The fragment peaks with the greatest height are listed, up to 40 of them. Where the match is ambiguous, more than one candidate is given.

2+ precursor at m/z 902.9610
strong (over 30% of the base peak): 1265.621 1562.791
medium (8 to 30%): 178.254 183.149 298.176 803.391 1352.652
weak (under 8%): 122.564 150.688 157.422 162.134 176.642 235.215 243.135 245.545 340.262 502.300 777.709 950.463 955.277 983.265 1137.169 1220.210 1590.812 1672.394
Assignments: 502.300 (y4) | 803.391 (y7) | 950.463 (y8) | 1265.621 (y11) | 1352.652 (y12) | 1562.791 (y14) | 243.135 (b2) | 298.176 (internal-PLS)
Best match: ELPLSPAFFGEDGIFR(+10) (prob. 0.90)
Formula: C79[13C]6H123N15[15N]4O24
Monoisotopic mass: 1803.9071 Da
Precursor error: +0.2 ppm
Protein match: Pre-B-cell leukemia transcription factor-interacting protein 1 (PBXIP1, Q96AQ6)
Precursor neutral mass: 1803.907 Da

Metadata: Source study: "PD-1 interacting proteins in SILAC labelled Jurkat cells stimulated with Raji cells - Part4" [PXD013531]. The sample originates from Homo sapiens. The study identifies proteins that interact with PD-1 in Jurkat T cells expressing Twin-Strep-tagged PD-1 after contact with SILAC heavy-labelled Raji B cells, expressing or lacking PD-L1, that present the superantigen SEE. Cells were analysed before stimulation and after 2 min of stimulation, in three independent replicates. Jurkat-PD-1-OST cells mixed with SILAC heavy (Lys8/Arg10) Raji cells plus SEE, lysed in n-dodecyl-β-maltoside, Strep-Tactin affinity purification, trypsin digestion; Orbitrap Fusion Lumos HCD data-dependent acquisition. Sample details: strain: Jurkat T cells with heavy-labelled Raji B cells; material: PD-1-OST affinity-purified complexes from cell lysate; extract: Strep-Tactin affinity purification. Proteins were digested with trypsin. Source instrument: Orbitrap Fusion Lumos. These are deconvoluted peaks, so an ion of higher charge, the precursor included, can appear at its 1+ m/z.